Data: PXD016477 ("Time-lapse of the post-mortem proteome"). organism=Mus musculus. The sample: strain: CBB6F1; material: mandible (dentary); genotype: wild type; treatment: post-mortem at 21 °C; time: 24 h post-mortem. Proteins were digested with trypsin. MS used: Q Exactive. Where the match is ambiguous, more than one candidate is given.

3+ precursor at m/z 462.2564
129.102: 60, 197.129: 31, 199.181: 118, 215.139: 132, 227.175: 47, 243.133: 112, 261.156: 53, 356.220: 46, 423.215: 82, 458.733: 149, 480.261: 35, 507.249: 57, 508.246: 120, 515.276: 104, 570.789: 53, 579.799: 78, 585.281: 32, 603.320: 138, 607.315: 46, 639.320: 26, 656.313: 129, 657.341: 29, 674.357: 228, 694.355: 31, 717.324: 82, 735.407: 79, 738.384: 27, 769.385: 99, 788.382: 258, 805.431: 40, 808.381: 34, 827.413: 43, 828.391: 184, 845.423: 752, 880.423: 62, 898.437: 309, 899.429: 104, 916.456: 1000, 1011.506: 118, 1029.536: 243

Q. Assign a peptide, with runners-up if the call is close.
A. ILELAGNAARDNK
Probability: 0.99
Competing matches: none

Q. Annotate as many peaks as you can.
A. {"261.156": "y2", "603.320": "y5", "674.357": "y6", "845.423": "y8", "423.215": "y8 2+", "916.456": "y9", "458.733": "y9 2+", "1029.536": "y10", "515.276": "y10 2+", "579.799": "y11 2+", "227.175": "b2", "356.220": "b3", "129.102": "y1-H2O", "657.341": "y6-NH3", "827.413": "y8-H2O", "828.391": "y8-NH3", "899.429": "y9-NH3", "570.789": "y11-H2O 2+", "199.181": "a2", "215.139": "LE-CO internal", "243.133": "LE internal"}

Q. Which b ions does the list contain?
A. b2 and b3.